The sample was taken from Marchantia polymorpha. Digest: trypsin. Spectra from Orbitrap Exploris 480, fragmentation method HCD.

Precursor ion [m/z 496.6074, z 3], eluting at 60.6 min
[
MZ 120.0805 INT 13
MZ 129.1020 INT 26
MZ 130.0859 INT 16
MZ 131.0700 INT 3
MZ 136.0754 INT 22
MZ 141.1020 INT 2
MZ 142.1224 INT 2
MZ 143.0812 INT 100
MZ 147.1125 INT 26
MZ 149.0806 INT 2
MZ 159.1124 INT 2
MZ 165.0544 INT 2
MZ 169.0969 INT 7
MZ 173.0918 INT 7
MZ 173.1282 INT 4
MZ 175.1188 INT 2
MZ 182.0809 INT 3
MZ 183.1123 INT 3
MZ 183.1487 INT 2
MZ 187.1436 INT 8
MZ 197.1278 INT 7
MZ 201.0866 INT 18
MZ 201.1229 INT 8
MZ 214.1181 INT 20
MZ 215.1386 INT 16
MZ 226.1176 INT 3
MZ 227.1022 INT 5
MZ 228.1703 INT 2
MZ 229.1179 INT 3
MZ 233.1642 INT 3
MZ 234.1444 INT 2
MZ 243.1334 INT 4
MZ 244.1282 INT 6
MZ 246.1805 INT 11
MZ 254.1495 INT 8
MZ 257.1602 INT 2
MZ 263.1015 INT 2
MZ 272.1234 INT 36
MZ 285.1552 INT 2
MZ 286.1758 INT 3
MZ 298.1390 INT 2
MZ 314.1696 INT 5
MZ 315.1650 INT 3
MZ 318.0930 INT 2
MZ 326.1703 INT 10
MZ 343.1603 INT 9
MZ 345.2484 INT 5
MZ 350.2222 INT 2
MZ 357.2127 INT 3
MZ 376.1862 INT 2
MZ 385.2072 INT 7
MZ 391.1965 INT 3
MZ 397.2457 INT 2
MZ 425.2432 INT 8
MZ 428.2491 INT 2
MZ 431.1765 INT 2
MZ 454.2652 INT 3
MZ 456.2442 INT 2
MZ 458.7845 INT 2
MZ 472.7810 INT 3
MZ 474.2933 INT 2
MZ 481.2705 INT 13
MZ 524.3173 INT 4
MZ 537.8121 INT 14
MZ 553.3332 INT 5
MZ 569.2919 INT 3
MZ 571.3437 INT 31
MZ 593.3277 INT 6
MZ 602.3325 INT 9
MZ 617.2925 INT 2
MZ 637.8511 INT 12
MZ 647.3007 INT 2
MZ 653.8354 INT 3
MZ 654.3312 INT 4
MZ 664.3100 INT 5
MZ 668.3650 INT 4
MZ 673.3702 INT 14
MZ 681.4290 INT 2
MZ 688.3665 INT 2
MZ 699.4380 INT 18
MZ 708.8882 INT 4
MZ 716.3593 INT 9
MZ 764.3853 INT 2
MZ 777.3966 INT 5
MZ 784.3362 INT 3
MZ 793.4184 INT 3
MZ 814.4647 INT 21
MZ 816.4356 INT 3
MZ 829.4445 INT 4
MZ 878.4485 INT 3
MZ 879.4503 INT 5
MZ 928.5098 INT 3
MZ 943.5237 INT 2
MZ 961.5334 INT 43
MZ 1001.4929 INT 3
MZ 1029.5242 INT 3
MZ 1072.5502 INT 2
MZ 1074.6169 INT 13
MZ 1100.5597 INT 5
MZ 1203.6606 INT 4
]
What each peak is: 147.1125 = y1 | 246.1805 = y2 | 345.2484 = y3 | 173.1282 = y3²⁺ | 474.2933 = y4 | 571.3437 = y5 | 286.1758 = y5²⁺ | 699.4380 = y6 | 350.2222 = y6²⁺ | 814.4647 = y7 | 961.5334 = y8 | 481.2705 = y8²⁺ | 1074.6169 = y9 | 537.8121 = y9²⁺ | 1203.6606 = y10 | 602.3325 = y10²⁺ | 637.8511 = y11²⁺ | 673.3702 = y12²⁺ | 708.8882 = y13²⁺ | 143.0812 = b2 | 214.1181 = b3 | 285.1552 = b4 | 129.1020 = y1-H2O | 130.0859 = y1-NH3 | 228.1703 = y2-H2O | 553.3332 = y5-H2O | 681.4290 = y6-H2O | 943.5237 = y8-H2O | 593.3277 = y10-H2O²⁺ | 257.1602 = a4 | 173.0918 = int AE-CO | 201.0866 = int AE | 201.1229 = int EV-CO | 215.1386 = int EI-CO | 227.1022 = int PE | 229.1179 = int EV | 243.1334 = int EI | 244.1282 = int DK | 263.1015 = int FD | 272.1234 = int AAE | 314.1696 = int AEI | 326.1703 = int PEV | 343.1603 = int AAAE | 376.1862 = int IFD | 385.2072 = int AAEI | 391.1965 = int FDK | 454.2652 = int KPEV | 120.0805 = imm(F)
Peptide: AAAAEIFDKPEVVK
Estimated confidence: firm, 99%
Competing matches: none in contention
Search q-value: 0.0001 | Residues the ladder does not order: none